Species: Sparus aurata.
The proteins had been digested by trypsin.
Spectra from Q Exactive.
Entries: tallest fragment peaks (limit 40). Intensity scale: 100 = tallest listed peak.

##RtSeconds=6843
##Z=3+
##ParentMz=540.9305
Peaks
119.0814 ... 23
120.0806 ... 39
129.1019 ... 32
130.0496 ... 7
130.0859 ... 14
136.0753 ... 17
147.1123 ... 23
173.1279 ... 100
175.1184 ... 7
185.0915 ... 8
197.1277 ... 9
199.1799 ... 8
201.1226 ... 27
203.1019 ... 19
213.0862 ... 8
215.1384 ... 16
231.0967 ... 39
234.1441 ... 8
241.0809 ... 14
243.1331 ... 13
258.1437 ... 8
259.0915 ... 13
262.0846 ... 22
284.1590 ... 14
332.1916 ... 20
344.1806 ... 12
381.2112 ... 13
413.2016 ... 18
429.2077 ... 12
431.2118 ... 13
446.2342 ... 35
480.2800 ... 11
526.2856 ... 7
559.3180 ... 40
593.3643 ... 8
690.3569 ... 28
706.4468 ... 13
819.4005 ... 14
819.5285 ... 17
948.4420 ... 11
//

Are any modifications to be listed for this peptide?
The answer is no.

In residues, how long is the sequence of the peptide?
Length: 14 residues.

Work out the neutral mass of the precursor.
That works out to 1619.770 Da: (m/z − 1.00728) × 3.

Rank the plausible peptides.
SITELEEEMLNGQK
Estimated confidence: near certain
Competing matches: -

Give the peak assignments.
[(147.1123, "y1"), (332.1916, "y3"), (446.2342, "y4"), (559.3180, "y5"), (690.3569, "y6"), (819.4005, "y7"), (948.4420, "y8"), (201.1226, "b2"), (431.2118, "b4"), (129.1019, "y1-18"), (130.0859, "y1-17"), (258.1437, "y2-17"), (429.2077, "y4-17"), (284.1590, "b3-18"), (413.2016, "b4-18"), (526.2856, "b5-18"), (173.1279, "a2"), (197.1277, "internal IT-18"), (203.1019, "internal TE-28"), (213.0862, "internal TE-18"), (215.1384, "internal IT"), (231.0967, "internal TE"), (241.0809, "internal EE-18"), (243.1331, "internal EL"), (259.0915, "internal EE"), (344.1806, "internal ITE")]

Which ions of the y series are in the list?
y1, y3, y4, y5, y6, y7 and y8.

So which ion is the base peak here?
The ion at m/z 173.1279 is a2, corresponding to the first 2 residues (SI), charge 1+, minus CO.

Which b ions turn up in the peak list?
b2 and b4.

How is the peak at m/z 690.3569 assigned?
At m/z 690.3569 the ion is y6, which denotes the last 6 residues (MLNGQK), charge 1+.